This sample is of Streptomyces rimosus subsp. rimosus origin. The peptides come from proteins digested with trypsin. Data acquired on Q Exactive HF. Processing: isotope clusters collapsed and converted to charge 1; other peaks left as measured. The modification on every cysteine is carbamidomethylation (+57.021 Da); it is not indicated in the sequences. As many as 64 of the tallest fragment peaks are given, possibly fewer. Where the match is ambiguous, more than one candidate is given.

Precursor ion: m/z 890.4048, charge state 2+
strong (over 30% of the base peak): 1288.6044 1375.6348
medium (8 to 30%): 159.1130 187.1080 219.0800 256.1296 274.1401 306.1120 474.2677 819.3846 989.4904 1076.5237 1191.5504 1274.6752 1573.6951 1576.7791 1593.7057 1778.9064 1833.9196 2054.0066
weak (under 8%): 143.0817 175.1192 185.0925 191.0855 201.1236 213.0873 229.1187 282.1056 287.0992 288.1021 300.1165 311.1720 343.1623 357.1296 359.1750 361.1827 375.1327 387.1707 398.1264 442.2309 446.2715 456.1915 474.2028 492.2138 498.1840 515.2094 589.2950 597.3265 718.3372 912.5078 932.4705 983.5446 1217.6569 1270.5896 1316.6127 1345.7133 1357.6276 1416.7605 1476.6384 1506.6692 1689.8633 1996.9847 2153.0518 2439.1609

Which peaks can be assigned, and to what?
175.1192	y1 +R
361.1827	y3 +GE
474.2677	y4 +L
589.2950	y5 +D
718.3372	y6 +E
819.3846	y7 +T
932.4705	y8 +I
989.4904	y9 +G
1076.5237	y10 +S
1191.5504	y11 +D
1288.6044	y12 +P
1375.6348	y13 +S
1506.6692	y14 +M
1593.7057	y15 +S
187.1080	b2 +SV
274.1401	b3 +S
492.2138	b5 +MS
1270.5896	y12-18
1357.6276	y13-18
256.1296	b3-18
387.1707	b4-18
474.2028	b5-18
159.1130	a2
185.0925	int. SP
191.0855	int. SM-28
201.1236	int. DL-28
213.0873	int. PD
219.0800	int. SM
229.1187	int. DL
288.1021	int. SMS-18
306.1120	int. SMS

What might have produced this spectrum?
SVSMSPDSGITEDLGER
ID confidence: 99%

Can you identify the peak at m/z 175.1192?
m/z 175.1192 is y1: the last residue (R), charge 1+.

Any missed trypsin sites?
Count: 0.

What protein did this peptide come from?
Uncharacterized protein (SRIMR7_00095, A0ABY3YRR4), residues 123 to 139.

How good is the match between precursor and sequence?
Theory gives m/z 890.4069; the error is then -2.4 ppm.